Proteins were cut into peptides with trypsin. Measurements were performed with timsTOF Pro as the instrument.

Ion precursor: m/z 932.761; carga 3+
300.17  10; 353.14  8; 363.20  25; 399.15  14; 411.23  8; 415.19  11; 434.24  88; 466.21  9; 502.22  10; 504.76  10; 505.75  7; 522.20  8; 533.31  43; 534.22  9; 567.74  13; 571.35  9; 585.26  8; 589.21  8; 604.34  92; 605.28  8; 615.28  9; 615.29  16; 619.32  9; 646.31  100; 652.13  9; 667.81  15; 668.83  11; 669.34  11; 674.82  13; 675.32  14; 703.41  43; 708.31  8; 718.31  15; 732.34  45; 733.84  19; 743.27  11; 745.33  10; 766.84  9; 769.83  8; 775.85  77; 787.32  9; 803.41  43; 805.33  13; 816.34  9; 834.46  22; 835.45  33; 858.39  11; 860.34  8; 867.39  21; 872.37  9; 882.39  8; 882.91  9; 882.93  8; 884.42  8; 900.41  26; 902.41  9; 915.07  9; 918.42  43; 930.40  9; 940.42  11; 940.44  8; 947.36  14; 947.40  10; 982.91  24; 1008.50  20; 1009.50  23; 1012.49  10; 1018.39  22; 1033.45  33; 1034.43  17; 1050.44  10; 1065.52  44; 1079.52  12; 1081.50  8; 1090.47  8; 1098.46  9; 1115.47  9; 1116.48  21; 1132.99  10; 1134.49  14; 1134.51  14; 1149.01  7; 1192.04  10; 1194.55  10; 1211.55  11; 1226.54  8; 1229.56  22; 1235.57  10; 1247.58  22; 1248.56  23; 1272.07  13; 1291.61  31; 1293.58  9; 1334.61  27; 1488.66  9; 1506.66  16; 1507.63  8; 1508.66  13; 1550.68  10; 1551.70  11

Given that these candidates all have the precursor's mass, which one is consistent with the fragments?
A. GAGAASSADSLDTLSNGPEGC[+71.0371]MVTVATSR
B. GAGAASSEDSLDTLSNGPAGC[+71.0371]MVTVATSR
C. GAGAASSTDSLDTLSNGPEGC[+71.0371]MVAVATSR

Pick C, GAGAASSTDSLDTLSNGPEGC[+71.0371]MVAVATSR.

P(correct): 99%
Peak identities:
- y3 +TSR, 363.20
- y4 +A, 434.24
- y5 +V, 533.31
- y6 +A, 604.34
- y7 +V, 703.41
- y8 +M, 834.46
- y9 +C[+71.0371], 1008.50
- y9++, 504.76
- y10 +G, 1065.52
- y11 +E, 1194.55
- y12 +P, 1291.61
- y12++, 646.31
- y13++ +G, 674.82
- b6, 415.19
- b7 +S, 502.22
- b9 +TD, 718.31
- b10 +S, 805.33
- b11 +L, 918.42
- b12 +D, 1033.45
- b13 +T, 1134.49
- b14 +L, 1247.58
- b15 +S, 1334.61
- y15-NH3++, 766.84
- y24-NH3++, 1226.54
- b8-H2O, 585.26
- b10-H2O, 787.32
- b11-H2O, 900.41
- b13-H2O, 1116.48
- b14-H2O, 1229.56
- b17-NH3, 1488.66
- int PEGC[+71.0371]M, 589.21
- y13++ isotope, 675.32
- y9 isotope, 1009.50